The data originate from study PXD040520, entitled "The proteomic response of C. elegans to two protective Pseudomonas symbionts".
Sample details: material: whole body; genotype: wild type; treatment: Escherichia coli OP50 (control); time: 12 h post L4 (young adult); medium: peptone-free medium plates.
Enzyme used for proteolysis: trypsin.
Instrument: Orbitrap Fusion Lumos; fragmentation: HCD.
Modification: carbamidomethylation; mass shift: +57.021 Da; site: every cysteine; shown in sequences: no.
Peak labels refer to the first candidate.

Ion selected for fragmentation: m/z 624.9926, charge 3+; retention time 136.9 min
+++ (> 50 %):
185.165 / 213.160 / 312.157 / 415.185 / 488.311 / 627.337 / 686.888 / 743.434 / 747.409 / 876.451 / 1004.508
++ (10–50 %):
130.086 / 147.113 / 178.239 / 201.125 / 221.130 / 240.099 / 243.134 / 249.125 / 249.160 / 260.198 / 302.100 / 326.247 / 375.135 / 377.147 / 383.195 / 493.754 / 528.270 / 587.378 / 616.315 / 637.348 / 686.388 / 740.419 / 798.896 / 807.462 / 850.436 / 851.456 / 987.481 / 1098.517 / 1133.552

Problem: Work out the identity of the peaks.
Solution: 147.113 y1, 260.198 y2, 488.311 y4, 587.378 y5, 747.409 y6, 876.451 y7, 1004.508 y8, 1133.552 y9, 213.160 b2, 326.247 b3, 627.337 b6, 740.419 b7, 130.086 y1-NH3, 987.481 y8-NH3, 493.754 y8-H2O^2, 851.456 b8-H2O, 185.165 a2, 243.134 internal IE, 302.100 internal ADD, 375.135 internal CVD, 415.185 internal IADD

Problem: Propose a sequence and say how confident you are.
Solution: VLIADDIEQECVDILK (confidence 0.99)